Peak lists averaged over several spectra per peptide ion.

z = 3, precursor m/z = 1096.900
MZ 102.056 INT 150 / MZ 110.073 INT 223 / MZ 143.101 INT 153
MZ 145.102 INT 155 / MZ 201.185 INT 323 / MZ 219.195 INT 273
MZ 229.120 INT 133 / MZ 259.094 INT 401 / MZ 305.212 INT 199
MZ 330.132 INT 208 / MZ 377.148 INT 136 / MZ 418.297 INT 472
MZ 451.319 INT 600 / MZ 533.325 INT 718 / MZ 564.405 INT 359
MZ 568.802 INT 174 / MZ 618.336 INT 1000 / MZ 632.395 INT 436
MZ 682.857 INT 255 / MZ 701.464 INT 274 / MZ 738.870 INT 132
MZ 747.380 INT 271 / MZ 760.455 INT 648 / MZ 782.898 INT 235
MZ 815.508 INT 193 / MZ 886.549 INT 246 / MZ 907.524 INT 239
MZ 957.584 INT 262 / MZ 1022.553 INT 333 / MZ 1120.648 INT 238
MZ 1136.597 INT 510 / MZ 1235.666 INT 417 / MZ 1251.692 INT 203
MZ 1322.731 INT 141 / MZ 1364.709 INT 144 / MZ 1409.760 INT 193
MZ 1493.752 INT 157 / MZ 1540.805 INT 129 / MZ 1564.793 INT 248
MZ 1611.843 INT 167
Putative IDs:
* [iTRAQ8plex]-LDVQFDNVEEAIAMSAMYAANHLK[iTRAQ8plex] (confidence 99%)
Mods: an iTRAQ 8-plex tag on the N-terminus and an iTRAQ 8-plex tag on K24; Calculated monoisotopic mass: 3287.6780 Da; Cleavages seen: 23 of 23; Protein: Pyruvate kinase II (pykA, P21599)
Peak annotations:
imm. E 102.056
imm. H 110.073
internal VE 229.120
internal EE 259.094
tag ion 305.212
internal EEA 330.132
internal FDN 377.148
b1 418.297
y1 451.319
b2 533.325
y2 564.405
b3 632.395
y3 701.464
b4 760.455
y4 815.508
y5 886.549
b5 907.524
y6 957.584
b6 1022.553
y7 1120.648
b7 1136.597
b8 1235.666
y8 1251.692
y9 1322.731
b9 1364.709
y10 1409.760
b10 1493.752
y11 1540.805
b11 1564.793
y12 1611.843

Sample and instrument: organism=Escherichia coli. For these spectra the fragmentation method was HCD.